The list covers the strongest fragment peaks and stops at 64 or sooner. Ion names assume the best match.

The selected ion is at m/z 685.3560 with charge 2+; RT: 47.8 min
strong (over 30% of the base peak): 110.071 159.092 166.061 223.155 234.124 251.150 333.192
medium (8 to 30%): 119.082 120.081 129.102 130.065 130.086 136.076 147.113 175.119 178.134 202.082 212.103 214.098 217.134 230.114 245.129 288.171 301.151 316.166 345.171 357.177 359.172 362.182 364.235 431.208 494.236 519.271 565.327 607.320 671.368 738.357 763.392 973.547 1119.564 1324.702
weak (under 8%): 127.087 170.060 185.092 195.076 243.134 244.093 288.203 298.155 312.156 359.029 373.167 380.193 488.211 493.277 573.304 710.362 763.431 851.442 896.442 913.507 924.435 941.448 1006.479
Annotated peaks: y1+ at 147.11, y2+ at 333.19, y3+ at 519.27, y5+ at 763.39, y7+ at 1006.48, y8+ at 1119.56, b2+ at 251.15, b3+ at 364.24, b4+ at 493.28, b5+ at 607.32, b7+ at 851.44, y1-H2O+ at 129.10, y1-NH3+ at 130.09, y2-NH3+ at 316.17, a2+ at 223.16, int. NP at 212.10, int. PF-CO at 217.13, int. LE at 243.13, int. EN at 244.09, int. PF at 245.13, int. WW-CO at 345.17, int. LEN at 357.18, int. NPF at 359.17, int. HLE-H2O at 362.18, int. WW at 373.17, int. HLE at 380.19, int. PFW at 431.21, int. ENPF at 488.21, int. HLEN at 494.24, immonium H at 110.07, immonium F at 120.08, immonium W at 159.09
Candidates:
1) IHLENPFWWK	0.99
Modifications: none | Formula: C69H92N16O14 | Share of listed intensity explained: 64% | Backbone bonds with an ion: 7 of 9

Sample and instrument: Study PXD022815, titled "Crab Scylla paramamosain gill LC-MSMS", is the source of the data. Sample organism: Scylla paramamosain. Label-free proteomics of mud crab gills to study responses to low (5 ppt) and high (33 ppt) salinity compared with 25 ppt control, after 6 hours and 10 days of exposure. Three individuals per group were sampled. Proteolysis: trypsin. How were the spectra acquired? On Orbitrap Fusion Lumos, using HCD.